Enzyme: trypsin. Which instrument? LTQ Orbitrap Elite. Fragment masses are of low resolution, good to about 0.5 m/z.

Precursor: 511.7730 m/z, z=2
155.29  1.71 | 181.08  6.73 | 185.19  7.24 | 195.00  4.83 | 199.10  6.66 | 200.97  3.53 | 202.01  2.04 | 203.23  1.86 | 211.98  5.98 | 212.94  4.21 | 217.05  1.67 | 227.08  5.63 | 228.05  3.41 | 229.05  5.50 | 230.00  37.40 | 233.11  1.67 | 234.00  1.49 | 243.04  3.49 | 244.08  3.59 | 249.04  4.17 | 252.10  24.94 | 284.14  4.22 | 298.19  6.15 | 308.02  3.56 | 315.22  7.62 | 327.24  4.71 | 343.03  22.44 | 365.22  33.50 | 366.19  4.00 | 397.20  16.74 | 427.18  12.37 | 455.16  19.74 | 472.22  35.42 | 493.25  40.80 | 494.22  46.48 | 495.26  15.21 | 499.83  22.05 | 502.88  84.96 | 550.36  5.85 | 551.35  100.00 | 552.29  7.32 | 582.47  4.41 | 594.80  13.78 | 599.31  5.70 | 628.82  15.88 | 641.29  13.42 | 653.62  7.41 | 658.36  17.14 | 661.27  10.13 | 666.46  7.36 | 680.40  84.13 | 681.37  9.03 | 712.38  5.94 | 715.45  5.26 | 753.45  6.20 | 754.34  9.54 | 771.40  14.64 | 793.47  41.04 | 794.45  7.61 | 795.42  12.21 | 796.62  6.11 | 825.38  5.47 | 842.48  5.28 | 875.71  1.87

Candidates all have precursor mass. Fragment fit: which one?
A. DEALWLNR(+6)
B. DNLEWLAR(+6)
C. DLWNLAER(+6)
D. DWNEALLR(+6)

Candidate B, DNLEWLAR(+6). Series b and y, matched ions: 3 for A, 13 for B, 5 for C and 2 for D.

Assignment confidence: confident
Annotated peaks: [(181.08, "y(1)"), (211.98, "b(2)-H2O"), (230.00, "b(2)"), (252.10, "y(2)"), (315.22, "a(3)"), (343.03, "b(3)"), (365.22, "y(3)"), (366.19, "y(3) iso1"), (397.20, "y(6) 2+"), (455.16, "b(4)-NH3"), (472.22, "b(4)"), (502.88, "parent-H2O 2+"), (551.35, "y(4)"), (552.29, "y(4) iso1"), (641.29, "b(5)-NH3"), (658.36, "b(5)"), (680.40, "y(5)"), (681.37, "y(5) iso1"), (753.45, "b(6)-H2O"), (754.34, "b(6)-NH3"), (771.40, "b(6)"), (793.47, "y(6)"), (794.45, "y(6) iso1"), (825.38, "b(7)-NH3"), (842.48, "b(7)")]